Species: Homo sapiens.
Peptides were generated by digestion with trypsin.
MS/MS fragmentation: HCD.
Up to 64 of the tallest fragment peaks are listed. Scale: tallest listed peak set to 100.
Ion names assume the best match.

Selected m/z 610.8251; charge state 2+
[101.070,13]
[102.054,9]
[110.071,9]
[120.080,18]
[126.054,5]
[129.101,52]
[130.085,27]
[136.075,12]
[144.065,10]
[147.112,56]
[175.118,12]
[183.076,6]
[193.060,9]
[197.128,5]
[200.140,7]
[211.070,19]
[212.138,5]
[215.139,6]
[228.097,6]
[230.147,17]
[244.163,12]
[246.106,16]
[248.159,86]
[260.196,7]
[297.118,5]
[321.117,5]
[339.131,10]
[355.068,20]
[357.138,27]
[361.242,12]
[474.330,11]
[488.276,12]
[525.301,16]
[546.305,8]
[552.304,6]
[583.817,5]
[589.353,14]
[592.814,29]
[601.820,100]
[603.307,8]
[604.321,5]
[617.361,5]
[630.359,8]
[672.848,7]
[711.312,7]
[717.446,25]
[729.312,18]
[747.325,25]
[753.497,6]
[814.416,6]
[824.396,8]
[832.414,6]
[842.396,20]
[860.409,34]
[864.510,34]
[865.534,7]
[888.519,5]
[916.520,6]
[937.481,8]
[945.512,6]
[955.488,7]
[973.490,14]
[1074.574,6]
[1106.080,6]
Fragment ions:
147.112,y1
248.159,y2
361.242,y3
474.330,y4
589.353,y5
717.446,y6
864.510,y7
525.301,y9^2+
357.138,b3
747.325,b6
860.409,b7
973.490,b8
129.101,y1-H2O
130.085,y1-NH3
230.147,y2-H2O
488.276,y8-NH3^2+
211.070,b2-H2O
339.131,b3-H2O
729.312,b6-H2O
842.396,b7-H2O
955.488,b8-H2O
144.065,a1
832.414,a7
601.820,p-H2O^2+
197.128,internal-IT-H2O
215.139,internal-IT
101.070,immonium Q
102.054,immonium E
120.080,immonium F
Best candidate: (ac)-EGQFKDIITK - 0.99
Mods: acetylation on the N-terminus
Matched intensity: 71%
Backbone bonds with an ion: 8 of 9
Precursor neutral mass: 1219.636 Da